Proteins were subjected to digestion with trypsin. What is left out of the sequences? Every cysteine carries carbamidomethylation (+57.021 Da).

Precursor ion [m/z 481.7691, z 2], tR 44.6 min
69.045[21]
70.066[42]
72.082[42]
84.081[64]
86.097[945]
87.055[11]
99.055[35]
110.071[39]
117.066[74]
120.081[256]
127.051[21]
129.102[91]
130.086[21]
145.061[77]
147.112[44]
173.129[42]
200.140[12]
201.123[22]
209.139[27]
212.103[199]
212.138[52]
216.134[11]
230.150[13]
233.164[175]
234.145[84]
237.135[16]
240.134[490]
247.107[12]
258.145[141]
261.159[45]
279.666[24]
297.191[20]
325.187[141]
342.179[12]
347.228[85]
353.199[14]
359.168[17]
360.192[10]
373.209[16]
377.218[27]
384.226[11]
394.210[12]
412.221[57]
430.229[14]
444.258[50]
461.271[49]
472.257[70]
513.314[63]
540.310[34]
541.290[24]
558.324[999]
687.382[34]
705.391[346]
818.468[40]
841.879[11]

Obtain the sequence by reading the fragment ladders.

The precursor ion at m/z 481.7691 carries charge 2+, so its neutral mass is 961.524 Da.

Take water plus a proton (19.018) as the start and read the y series from the C-terminus:
y1 147.112: +128.094 = K
y2 234.145: +87.033 = S
y3 347.228: +113.083 = L/I
y4 461.271: +114.043 = N
y5 558.324: +97.053 = P
y6 705.391: +147.067 = F
y7 818.468: +113.077 = L/I
Spacing between the final y ion and MH+: 144.06 = tentatively G + S, order unknown

b series, N-terminal residue first, counted from a proton (1.007):
b2 145.061: +144.054 = tentatively G + S, order unknown
b3 258.145: +113.084 = L/I

Reading, N- to C-terminus: (144.054 Da)LFPNLSK (unresolved stretches are given as masses). I and L are not distinguished.

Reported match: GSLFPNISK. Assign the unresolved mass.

Gap 144.054 -> GS (144.053)
The whole peptide comes to 961.523 Da, against 961.524 measured.

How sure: 99%
Labelled peaks:
70.066,imm(P)
84.081,imm(K-17)
86.097,imm(L/I)
87.055,imm(N)
117.066,a2
120.081,imm(F)
127.051,b2-18
129.102,y1-18
130.086,y1-17
145.061,b2
147.112,y1
173.129,internal SL-28
201.123,internal SL
212.103,internal PN
216.134,y2-18
230.150,a3
233.164,internal LF-28
234.145,y2
240.134,b3-18
258.145,b3
261.159,internal LF
279.666,y5^2
325.187,internal PNI
347.228,y3
353.199,y6^2
359.168,internal FPN
412.221,internal PNIS
461.271,y4
472.257,internal LFPN
540.310,y5-18
558.324,y5
687.382,y6-18
705.391,y6
818.468,y7